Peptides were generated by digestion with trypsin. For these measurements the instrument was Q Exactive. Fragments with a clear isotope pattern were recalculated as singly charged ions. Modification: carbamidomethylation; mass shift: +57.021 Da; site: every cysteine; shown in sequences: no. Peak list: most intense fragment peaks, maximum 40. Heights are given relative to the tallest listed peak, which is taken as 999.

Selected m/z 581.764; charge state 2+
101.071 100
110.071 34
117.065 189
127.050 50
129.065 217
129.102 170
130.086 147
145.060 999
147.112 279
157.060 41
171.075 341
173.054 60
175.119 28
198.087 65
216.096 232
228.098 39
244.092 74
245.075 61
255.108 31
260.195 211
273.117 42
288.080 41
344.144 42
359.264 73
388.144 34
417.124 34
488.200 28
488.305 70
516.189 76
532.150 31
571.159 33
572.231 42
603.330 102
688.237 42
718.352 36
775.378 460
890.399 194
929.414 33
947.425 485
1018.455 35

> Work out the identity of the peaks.
147.112: y1; 260.195: y2; 359.264: y3; 488.305: y4; 603.330: y5; 718.352: y6; 775.378: y7; 890.399: y8; 947.425: y9; 1018.455: y10; 145.060: b2; 216.096: b3; 273.117: b4; 388.144: b5; 129.102: y1-H2O; 130.086: y1-NH3; 929.414: y9-H2O; 127.050: b2-H2O; 198.087: b3-H2O; 255.108: b4-H2O; 117.065: a2; 101.071: int. GA-CO; 129.065: int. GA; 173.054: int. GD; 244.092: int. AGD; 245.075: int. DE; 288.080: int. DGD; 344.144: int. DEV; 417.124: int. GDDE

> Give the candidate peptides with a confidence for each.
SGAGDGDDEVIK 99%

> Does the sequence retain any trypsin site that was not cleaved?
Zero.

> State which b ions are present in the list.
b2, b3, b4 and b5.